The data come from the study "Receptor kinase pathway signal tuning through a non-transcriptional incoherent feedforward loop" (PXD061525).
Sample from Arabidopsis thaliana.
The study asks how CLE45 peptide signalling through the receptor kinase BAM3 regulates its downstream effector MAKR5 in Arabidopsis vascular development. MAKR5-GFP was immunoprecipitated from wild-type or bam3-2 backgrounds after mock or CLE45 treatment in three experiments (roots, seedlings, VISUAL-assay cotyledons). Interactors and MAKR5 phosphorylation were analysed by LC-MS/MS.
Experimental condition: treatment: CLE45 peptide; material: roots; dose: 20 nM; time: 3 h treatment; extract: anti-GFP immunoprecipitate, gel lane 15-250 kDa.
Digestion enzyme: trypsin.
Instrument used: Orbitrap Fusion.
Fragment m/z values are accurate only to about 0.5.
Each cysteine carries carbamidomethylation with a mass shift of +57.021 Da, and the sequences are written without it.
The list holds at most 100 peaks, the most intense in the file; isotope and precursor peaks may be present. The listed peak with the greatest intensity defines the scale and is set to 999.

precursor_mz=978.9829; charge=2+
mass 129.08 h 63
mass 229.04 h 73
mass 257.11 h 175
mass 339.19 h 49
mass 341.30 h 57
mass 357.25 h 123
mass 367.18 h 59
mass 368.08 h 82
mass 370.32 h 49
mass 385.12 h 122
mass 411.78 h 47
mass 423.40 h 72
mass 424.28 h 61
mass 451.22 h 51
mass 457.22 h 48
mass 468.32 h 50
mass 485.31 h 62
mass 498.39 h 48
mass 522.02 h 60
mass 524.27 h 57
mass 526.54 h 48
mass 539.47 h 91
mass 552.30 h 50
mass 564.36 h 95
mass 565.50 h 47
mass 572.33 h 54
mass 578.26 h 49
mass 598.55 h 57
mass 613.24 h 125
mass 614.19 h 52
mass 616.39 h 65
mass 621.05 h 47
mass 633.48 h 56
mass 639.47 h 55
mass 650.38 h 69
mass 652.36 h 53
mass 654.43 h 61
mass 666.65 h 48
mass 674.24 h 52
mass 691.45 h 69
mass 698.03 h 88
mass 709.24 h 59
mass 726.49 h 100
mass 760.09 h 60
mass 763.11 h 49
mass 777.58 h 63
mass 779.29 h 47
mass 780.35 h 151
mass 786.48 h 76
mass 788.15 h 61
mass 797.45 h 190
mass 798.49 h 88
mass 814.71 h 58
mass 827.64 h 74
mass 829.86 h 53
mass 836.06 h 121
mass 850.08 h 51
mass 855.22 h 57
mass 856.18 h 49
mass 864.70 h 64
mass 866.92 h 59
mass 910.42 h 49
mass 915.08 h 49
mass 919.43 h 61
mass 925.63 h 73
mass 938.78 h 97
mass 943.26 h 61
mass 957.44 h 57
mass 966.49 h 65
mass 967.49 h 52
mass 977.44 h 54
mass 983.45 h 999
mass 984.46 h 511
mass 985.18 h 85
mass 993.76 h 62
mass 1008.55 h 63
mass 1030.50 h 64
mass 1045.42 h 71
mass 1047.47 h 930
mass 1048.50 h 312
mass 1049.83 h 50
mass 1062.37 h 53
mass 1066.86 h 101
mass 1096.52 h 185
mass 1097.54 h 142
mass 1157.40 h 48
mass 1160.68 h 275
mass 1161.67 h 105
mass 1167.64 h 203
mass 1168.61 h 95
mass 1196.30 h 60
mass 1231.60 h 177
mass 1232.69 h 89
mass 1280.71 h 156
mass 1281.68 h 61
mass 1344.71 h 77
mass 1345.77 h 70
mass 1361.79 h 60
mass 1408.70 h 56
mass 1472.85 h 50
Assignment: DIQQQLAIPNWEQAM(+15.99)R (99%)
Modifications: oxidation on M15
Ions assigned: 229.04 b2 | 339.19 b3-H2O | 357.25 b3 | 457.22 a4 | 468.32 b4-NH3 | 485.31 b4 | 613.24 b5 | 614.19 b5 iso1 | 650.38 y5 | 709.24 b6-NH3 | 726.49 b6 | 779.29 b7-H2O | 780.35 b7-NH3 | 797.45 b7 | 798.49 b7 iso1 | 910.42 b8 | 1030.50 y8-NH3 | 1047.47 y8 | 1048.50 y8 iso1 | 1160.68 y9 | 1161.67 y9 iso1 | 1231.60 y10 | 1232.69 y10 iso1 | 1344.71 y11 | 1345.77 y11 iso1 | 1472.85 y12